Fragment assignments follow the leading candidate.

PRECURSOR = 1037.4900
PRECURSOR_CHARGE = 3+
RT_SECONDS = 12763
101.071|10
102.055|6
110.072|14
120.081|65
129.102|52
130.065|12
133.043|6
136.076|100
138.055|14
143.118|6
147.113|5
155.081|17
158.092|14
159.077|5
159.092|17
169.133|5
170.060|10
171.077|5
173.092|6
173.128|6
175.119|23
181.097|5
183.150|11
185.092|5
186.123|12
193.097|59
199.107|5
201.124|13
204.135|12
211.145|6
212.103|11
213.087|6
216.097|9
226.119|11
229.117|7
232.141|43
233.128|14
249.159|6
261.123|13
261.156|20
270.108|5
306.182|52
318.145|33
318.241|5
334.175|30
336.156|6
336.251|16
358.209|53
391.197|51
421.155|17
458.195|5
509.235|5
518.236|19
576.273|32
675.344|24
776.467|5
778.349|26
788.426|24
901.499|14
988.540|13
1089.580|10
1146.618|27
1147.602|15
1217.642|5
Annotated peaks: 175.12 -> y1 +R | 232.14 -> y2 +G | 576.27 -> y5 +TQN(deam) | 675.34 -> y6 +V | 788.43 -> y7 +L | 901.50 -> y8 +L | 988.54 -> y9 +S | 1089.58 -> y10 +T | 1146.62 -> y11 +G | 1217.64 -> y12 +A | 173.09 -> b2 +AT | 336.16 -> b3 +Y | 158.09 -> y1-NH3 | 458.20 -> y4-NH3 | 155.08 -> b2-H2O | 318.15 -> b3-H2O | 159.08 -> internal GT | 173.13 -> internal SL-CO | 201.12 -> internal SL | 334.18 -> internal YIG | 101.07 -> imm. Q | 102.06 -> imm. E | 120.08 -> imm. F | 136.08 -> imm. Y | 159.09 -> imm. W
Best candidate: ATYIGTSNWSGNYFTETAGTSLLVTQN(deam)GR 90%
Mods: deamidation on N27; Calculated monoisotopic mass: 3109.4629 Da; Bond coverage: 12 of 28; Taxon: Homo sapiens; Observed mass: 3109.448 Da; Residues the ladder does not order: A1-T2, I4-T17, T25-N27

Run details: Sample from Homo sapiens. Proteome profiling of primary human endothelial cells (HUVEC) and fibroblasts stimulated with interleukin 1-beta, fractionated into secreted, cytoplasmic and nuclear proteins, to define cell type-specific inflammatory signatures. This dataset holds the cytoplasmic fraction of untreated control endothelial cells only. Digestion was done with trypsin. Fragmentation technique: HCD.